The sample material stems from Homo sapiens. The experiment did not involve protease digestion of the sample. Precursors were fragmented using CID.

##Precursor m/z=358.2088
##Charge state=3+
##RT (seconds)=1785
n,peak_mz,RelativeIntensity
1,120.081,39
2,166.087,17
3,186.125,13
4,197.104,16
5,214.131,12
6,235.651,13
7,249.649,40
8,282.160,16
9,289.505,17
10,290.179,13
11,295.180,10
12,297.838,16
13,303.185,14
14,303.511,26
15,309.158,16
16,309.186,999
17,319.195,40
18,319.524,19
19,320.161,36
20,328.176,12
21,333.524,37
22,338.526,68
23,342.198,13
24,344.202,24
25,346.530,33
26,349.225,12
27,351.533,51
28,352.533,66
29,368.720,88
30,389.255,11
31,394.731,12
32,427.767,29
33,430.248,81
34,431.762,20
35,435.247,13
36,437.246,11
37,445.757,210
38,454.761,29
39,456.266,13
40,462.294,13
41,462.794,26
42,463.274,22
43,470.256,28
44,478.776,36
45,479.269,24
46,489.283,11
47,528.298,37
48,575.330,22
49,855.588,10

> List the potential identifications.
- GRAGRVRPGF - 99%

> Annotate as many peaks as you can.
* 166.087 = y1
* 320.161 = y3
* 575.330 = y5
* 394.731 = y7²⁺
* 430.248 = y8²⁺
* 214.131 = b2
* 249.649 = b5²⁺
* 197.104 = b2-NH3
* 290.179 = b6-H2O²⁺
* 368.720 = b7-NH3²⁺
* 445.757 = b9-NH3²⁺
* 352.533 = parent-NH3³⁺
* 120.081 = F immonium

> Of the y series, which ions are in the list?
y1, y3, y5, y7 and y8.